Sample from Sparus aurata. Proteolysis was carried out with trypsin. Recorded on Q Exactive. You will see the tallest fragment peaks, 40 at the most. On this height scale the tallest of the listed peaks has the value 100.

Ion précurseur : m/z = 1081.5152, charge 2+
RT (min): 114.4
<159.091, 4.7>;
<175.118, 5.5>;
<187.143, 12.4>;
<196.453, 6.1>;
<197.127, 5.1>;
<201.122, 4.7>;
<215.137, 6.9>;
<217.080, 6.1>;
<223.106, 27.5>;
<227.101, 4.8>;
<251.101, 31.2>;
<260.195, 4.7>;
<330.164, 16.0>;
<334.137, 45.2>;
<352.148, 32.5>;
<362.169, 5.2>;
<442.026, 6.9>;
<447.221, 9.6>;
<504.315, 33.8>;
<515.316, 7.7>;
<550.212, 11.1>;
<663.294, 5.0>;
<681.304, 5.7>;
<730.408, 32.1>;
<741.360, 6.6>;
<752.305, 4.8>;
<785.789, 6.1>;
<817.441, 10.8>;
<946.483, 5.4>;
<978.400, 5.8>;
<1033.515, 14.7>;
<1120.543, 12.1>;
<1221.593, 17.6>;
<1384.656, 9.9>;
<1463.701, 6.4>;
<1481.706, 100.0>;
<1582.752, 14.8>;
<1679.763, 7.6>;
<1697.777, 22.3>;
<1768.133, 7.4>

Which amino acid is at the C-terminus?
The residue is lysine (K).

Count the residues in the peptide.
19 residues in total.

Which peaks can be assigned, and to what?
260.20 (y2); 504.32 (y4); 730.41 (y6); 817.44 (y7); 946.48 (y8); 1033.52 (y9); 1120.54 (y10); 1221.59 (y11); 1384.66 (y12); 1481.71 (y13); 741.36 (y13^2+); 1582.75 (y14); 1697.78 (y15); 251.10 (b2); 352.15 (b3); 681.30 (b6); 1463.70 (y13-18); 1679.76 (y15-18); 334.14 (b3-18); 447.22 (b4-18); 663.29 (b6-18); 223.11 (a2); 187.14 (TI-28 internal); 197.13 (TI-18 internal); 215.14 (TI internal); 217.08 (DT internal); 227.10 (PE internal); 330.16 (TID internal); 362.17 (TPY internal)

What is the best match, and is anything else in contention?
{"SYTIDTPYTSSESPEPFLK": "firm"}

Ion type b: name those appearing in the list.
b2, b3 and b6.

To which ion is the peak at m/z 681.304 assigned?
m/z 681.304 represents b6, namely the first 6 residues (SYTIDT), charge 1+.

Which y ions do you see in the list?
y2, y4, y6, y7, y8, y9, y10, y11, y12, y13, y14 and y15.

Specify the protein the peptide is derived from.
Ubiquitin C-terminal hydrolase L3 (LMO7, A0A671UZP1), residues 438 to 456.